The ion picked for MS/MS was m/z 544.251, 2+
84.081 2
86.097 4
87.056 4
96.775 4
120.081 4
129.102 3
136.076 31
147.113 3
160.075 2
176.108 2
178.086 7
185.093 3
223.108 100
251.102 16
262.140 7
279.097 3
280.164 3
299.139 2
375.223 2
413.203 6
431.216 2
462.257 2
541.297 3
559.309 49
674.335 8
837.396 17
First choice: SYYDPSIDK (prob. 0.99)
Modifications: none | Elemental formula: C49H70N10O18 | Calculated monoisotopic mass: 1086.4870 Da | Intensity explained: 90% | Cleavages seen: 7 of 8 | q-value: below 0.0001 | Source protein: Coupling protein TraD (traD, P09130) | Protein positions: 228-236 | Organism: Escherichia coli
Fragment ions: 84.081 [imm. K-NH3]; 86.097 [imm. L/I]; 129.102 [y1-H2O]; 136.076 [imm. Y]; 147.113 [y1]; 185.093 [internal PS]; 223.108 [a2]; 251.102 [b2]; 262.140 [y2]; 279.097 [internal YD]; 375.223 [y3]; 413.203 [internal DPSI]; 462.257 [y4]; 541.297 [y5-H2O]; 559.309 [y5]; 674.335 [y6]; 837.396 [y7]

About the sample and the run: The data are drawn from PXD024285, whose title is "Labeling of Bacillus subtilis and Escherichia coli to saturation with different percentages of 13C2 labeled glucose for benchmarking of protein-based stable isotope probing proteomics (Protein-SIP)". Species listed for the study: Escherichia coli and Bacillus subtilis subsp. subtilis 6051-HGW. Cell pellets lysed in SDS/DTT buffer at 95 °C, FASP tryptic digestion; 400-800 ng peptides on C18 precolumn and 50 cm PepMap C18 column, 140 min gradient, Q Exactive Plus, MS1 resolution 70,000, data-dependent MS/MS. The sample: strain: K12; material: cells; medium: M9 minimal medium with glucose; treatment: glucose-2-13C labeling; dose: 0% 13C2 glucose (natural abundance). Proteins were digested with trypsin. Recorded with HCD fragmentation (instrument: Q Exactive Plus).